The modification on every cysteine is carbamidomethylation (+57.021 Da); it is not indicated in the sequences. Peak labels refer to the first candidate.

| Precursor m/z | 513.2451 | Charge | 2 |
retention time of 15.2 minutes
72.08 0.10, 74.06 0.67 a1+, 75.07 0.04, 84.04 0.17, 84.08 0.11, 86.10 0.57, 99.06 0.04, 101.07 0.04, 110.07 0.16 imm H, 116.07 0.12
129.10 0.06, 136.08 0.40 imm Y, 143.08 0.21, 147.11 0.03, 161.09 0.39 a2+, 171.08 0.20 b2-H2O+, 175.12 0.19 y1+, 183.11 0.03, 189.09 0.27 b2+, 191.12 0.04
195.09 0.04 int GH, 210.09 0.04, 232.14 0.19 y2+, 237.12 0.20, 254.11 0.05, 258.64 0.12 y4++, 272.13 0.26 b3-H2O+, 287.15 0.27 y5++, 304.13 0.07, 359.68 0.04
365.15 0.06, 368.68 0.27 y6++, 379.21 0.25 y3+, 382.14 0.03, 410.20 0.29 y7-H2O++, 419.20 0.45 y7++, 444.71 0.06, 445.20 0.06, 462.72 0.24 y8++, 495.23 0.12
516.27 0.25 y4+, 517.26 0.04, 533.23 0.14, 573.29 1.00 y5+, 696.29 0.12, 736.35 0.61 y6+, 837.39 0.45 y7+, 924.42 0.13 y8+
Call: TSTYGHFGR
Probability correct: 99%
Precursor mass error: +2.9 ppm
Explained intensity: 73%
Bond coverage: 8 of 8
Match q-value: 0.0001
Source protein: S-adenosylmethionine synthase (NEZAVI_LOCUS13976, A0A9P0HQL7)
Residues: 382-390
Taxon: Nezara viridula
Residues the ladder does not order: none

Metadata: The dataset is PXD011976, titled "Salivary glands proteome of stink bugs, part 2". The sample was sourced from Nezara viridula. Recorded for this sample: material: salivary glands; sex and stage: mature female; extract: soluble protein extract, trypsin digest. Digested with trypsin. The spectra were recorded on Q Exactive Plus.